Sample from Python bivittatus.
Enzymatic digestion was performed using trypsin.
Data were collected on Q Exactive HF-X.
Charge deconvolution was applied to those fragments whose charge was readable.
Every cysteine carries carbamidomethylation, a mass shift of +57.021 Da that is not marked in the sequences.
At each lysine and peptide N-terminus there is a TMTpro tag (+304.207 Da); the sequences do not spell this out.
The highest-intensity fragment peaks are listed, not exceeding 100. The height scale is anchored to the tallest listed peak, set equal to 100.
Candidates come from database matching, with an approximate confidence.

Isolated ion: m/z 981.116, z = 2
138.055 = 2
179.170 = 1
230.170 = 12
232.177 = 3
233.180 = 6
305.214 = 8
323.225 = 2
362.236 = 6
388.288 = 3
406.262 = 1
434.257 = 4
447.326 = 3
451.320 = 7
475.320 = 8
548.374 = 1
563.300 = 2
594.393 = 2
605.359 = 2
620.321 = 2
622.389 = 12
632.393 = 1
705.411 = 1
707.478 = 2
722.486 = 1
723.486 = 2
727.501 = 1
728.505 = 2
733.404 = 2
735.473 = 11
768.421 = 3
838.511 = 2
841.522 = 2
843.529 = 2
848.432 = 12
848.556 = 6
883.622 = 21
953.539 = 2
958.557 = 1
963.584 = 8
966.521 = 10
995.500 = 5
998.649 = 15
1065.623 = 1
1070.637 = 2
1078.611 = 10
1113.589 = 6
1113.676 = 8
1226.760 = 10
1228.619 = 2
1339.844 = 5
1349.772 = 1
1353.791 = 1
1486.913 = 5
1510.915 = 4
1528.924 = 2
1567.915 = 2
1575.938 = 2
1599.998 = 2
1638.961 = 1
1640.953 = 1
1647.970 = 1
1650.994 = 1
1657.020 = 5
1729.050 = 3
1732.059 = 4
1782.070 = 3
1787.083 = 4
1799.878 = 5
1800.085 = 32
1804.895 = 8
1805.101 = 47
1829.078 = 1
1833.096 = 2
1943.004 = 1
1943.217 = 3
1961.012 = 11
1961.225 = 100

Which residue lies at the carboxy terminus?
K, lysine.

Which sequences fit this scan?
GLFIIDDKK, 99%

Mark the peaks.
305.214 [whole tag], 362.236 [b1], 447.326 [a2], 451.320 [y1], 475.320 [b2], 594.393 [a3], 622.389 [b3], 707.478 [a4], 735.473 [b4], 848.556 [b5], 883.622 [y2], 963.584 [b6], 998.649 [y3], 1078.611 [b7], 1113.676 [y4], 1226.760 [y5], 1339.844 [y6], 1486.913 [y7], 1510.915 [b8], 1599.998 [y8], 1961.225 [p]

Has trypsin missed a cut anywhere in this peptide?
Yes, 1: after K8.

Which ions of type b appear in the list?
b1, b2, b3, b4, b5, b6, b7 and b8.

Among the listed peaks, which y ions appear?
y1, y2, y3, y4, y5, y6, y7 and y8.